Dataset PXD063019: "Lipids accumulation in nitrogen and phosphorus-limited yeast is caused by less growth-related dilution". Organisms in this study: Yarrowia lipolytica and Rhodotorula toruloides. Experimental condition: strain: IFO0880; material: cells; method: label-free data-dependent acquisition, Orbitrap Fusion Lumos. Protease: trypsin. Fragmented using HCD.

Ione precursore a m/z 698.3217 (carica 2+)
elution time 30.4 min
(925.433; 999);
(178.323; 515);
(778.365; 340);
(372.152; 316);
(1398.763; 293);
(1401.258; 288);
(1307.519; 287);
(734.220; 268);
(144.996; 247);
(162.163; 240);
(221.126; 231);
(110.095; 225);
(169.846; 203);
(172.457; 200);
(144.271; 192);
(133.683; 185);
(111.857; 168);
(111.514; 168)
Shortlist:
  ANDAVFEQSEASK (90%)
Mods: none
Formula: C58H90N16O24
Theoretical neutral mass: 1394.6314 Da
Intensity explained: 31%
Bonds covered: 3 of 12
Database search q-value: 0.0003
Order taken from the database: A1-A4, E7-K13
Ion assignments: b4 = 372.152 | y7 = 778.365 | y8 = 925.433